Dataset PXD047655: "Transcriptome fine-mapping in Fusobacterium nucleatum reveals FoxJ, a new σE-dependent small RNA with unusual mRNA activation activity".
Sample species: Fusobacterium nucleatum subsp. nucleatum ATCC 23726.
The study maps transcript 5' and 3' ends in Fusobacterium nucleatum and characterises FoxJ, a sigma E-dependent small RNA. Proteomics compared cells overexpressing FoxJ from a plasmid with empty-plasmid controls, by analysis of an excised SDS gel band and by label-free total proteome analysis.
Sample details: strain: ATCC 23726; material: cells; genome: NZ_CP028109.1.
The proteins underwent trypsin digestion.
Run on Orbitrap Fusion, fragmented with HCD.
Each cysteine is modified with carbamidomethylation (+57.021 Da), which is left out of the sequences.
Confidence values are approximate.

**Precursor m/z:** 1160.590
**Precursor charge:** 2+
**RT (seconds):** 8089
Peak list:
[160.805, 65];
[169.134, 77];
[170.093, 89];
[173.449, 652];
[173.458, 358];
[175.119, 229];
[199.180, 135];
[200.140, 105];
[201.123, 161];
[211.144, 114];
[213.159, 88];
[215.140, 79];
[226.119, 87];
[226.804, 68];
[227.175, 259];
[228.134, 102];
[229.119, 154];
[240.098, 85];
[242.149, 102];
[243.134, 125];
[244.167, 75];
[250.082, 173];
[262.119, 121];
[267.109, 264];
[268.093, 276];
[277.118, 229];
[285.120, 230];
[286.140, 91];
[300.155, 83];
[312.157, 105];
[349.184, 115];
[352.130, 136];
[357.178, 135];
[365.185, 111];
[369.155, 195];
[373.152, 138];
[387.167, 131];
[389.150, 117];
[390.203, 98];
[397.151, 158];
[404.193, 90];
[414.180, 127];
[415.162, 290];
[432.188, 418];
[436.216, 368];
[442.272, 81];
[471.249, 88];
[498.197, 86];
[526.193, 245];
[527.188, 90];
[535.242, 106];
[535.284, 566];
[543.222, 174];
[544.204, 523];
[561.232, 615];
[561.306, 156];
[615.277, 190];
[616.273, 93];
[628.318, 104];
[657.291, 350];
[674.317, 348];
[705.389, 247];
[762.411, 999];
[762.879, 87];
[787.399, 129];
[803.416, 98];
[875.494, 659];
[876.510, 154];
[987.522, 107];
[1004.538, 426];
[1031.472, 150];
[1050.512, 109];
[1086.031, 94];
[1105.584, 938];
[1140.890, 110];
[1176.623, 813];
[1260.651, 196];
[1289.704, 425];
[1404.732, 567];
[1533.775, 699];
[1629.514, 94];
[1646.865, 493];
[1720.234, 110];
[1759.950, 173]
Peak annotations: no ion series assigned
Match: no reliable match
Precursor neutral mass: 2319.165 Da